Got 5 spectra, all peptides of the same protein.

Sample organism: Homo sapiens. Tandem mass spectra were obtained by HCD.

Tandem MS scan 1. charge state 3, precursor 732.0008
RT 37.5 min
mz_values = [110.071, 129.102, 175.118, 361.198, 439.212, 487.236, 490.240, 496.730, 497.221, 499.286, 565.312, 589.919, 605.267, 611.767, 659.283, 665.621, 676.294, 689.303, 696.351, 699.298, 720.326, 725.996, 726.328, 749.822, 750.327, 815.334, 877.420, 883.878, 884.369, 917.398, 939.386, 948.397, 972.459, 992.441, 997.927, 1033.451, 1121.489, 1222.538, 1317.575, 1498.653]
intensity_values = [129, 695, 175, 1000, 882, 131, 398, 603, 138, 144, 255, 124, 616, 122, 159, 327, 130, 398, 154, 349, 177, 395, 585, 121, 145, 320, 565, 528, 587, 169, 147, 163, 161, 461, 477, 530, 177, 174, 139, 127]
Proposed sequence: KAVEHMFETEDGSKDEWR
How sure: 0.99
Peak assignments: y1 (175.118); y2 (361.198); y3 (490.240); y4 (605.267); y7 (877.420); y7^2 (439.212); y8 (992.441); y8^2 (496.730); y9 (1121.489); y10 (1222.538); y10^2 (611.767); y11^2 (676.294); y12 (1498.653); y12^2 (749.822); y13^2 (815.334); y14^2 (883.878); y15^2 (948.397); y16^2 (997.927); y16^3 (665.621); y17^2 (1033.451); y17^3 (689.303); b5 (565.312); b6 (696.351); b8 (972.459); b11 (1317.575); b11^2 (659.283); b16^2 (917.398); y15-18^2 (939.386); precursor-18^3 (725.996); precursor-17^3 (726.328); imm H (110.071); y12^2 isotope (750.327)

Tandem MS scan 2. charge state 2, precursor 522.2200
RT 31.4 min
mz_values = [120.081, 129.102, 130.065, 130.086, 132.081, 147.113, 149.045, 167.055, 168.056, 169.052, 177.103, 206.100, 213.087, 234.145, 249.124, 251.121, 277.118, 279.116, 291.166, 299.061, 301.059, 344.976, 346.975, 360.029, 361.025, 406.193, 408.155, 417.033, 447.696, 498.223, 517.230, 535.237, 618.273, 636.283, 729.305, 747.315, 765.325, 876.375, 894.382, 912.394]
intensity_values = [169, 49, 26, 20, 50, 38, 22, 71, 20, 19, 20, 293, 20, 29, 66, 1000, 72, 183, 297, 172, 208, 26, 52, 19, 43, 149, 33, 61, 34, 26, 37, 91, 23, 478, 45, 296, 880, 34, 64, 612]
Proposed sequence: MFETEDGSK
How sure: 0.99
Peak assignments: y1 (147.113); y2 (234.145); y3 (291.166); y4 (406.193); y5 (535.237); y6 (636.283); y7 (765.325); y8 (912.394); b2 (279.116); b3 (408.155); y1-18 (129.102); y1-17 (130.086); y5-18 (517.230); y6-18 (618.273); y7-18 (747.315); y8-18 (894.382); y8-18^2 (447.696); a2 (251.121); internal FE-28 (249.124); internal FE (277.118); imm F (120.081)

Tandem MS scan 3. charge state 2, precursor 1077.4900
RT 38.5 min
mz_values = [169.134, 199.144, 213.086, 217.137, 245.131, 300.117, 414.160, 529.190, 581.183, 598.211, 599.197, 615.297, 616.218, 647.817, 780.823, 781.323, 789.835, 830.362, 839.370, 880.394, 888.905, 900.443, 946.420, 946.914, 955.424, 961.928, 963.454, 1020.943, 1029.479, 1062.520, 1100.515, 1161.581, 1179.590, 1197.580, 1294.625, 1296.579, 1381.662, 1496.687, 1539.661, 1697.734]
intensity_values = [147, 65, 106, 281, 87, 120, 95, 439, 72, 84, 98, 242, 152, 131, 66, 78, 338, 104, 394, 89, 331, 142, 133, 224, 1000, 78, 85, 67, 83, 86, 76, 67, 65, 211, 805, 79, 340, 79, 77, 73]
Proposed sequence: IMPDSNDSPPAEREPGEVVD
How sure: 0.99
Peak assignments: y6 (615.297); y8 (900.443); y9 (1029.479); y10 (1100.515); y11 (1197.580); y12 (1294.625); y12^2 (647.817); y13 (1381.662); y14 (1496.687); y18^2 (955.424); y19^2 (1020.943); b2 (245.131); b14 (1539.661); y18-18^2 (946.420); y18-17^2 (946.914); a2 (217.137); internal VV (199.144); internal PD (213.086); internal PDS (300.117); internal PDSN (414.160); internal PDSND (529.190); internal PDSNDS (616.218)

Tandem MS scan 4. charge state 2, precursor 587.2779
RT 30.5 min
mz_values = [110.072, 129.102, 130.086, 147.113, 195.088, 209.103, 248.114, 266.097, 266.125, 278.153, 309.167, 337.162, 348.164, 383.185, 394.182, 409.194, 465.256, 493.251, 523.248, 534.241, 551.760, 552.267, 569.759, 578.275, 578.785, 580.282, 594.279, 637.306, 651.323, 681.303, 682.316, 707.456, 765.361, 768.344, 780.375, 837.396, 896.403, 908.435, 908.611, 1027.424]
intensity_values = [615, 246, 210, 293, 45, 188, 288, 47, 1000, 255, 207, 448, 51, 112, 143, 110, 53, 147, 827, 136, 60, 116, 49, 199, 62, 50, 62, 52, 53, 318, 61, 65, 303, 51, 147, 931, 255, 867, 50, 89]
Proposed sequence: AGHAGVSANMMK
How sure: 0.99
Peak assignments: y1 (147.113); y2 (278.153); y3 (409.194); y5 (594.279); y6 (681.303); y7 (780.375); y8 (837.396); y9 (908.435); y10^2 (523.248); y11^2 (551.760); b3 (266.125); b4 (337.162); b5 (394.182); b6 (493.251); b7 (580.282); b8 (651.323); b9 (765.361); b9^2 (383.185); b10 (896.403); y1-18 (129.102); y1-17 (130.086); b3-18 (248.114); a4 (309.167); a6 (465.256); precursor-18^2 (578.275); internal GH (195.088); internal HA (209.103); imm H (110.072)

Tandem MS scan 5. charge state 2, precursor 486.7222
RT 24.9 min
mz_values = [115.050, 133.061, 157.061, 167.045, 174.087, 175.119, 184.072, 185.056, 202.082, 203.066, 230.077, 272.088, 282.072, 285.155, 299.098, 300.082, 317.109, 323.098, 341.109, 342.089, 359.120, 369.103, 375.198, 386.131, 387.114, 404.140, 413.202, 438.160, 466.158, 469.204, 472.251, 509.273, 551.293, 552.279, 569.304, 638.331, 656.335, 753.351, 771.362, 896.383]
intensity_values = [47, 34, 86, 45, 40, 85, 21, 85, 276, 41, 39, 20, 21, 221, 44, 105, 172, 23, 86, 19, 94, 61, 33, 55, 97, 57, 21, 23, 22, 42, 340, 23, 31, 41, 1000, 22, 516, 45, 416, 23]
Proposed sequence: SNDSPPAER
How sure: 0.99
Peak assignments: y1 (175.119); y3 (375.198); y4 (472.251); y5 (569.304); y5^2 (285.155); y6 (656.335); y7 (771.362); b2 (202.082); b3 (317.109); b4 (404.140); y5-18 (551.293); y5-17 (552.279); y6-18 (638.331); y7-18 (753.351); b2-18 (184.072); b2-17 (185.056); b3-18 (299.098); b3-17 (300.082); b4-18 (386.131); b4-17 (387.114); a2 (174.087); internal DS (203.066); internal ND (230.077)

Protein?
Spindlin-1 (SPIN1, Q9Y657).

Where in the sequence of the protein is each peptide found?
AGHAGVSANMMK (17-28), KAVEHMFETEDGSKDEWR (135-152), MFETEDGSK (140-148), IMPDSNDSPPAEREPGEVVD (192-211), SNDSPPAER (196-204).

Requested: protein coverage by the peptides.
Residue count: 50 covered of 262 total (19%).